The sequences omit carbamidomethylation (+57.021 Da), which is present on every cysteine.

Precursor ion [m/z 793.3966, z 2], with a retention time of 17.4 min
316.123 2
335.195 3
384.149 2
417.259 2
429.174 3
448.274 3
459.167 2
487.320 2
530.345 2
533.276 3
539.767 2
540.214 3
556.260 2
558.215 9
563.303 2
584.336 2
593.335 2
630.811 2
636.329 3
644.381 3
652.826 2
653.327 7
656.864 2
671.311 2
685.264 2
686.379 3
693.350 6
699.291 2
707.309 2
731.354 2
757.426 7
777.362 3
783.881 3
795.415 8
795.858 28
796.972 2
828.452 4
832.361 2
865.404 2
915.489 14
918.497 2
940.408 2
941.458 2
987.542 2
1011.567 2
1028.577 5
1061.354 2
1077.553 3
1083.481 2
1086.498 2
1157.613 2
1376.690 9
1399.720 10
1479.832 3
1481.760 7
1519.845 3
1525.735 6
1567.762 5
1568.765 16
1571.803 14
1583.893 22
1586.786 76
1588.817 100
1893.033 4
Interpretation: DAQNELSAATHLTSK, 99%
Calculated mass: 1584.7744 Da | Explained intensity: 16% | Bonds covered: 10 of 14 | Observed mass: 1584.779 Da | Peptide ends: one end was not made by the enzyme | Order taken from the database: D1-A2, T10-H11, T13-K15
Ion assignments:
915.489  y9
1399.720  y13
558.215  b5
757.426  y7
1028.577  y10
828.452  y8
429.174  b4
448.274  y4
335.195  y3
540.214  b5-H2O
636.329  y12++
686.379  y6
1157.613  y11
1011.567  y10-NH3
671.311  b6

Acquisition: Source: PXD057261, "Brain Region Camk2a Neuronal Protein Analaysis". The sample originates from Mus musculus. Experimental condition: extract: BONCAT-labelled protein enrichment (DBCO beads). enzyme=trypsin. Data were collected on timsTOF Pro.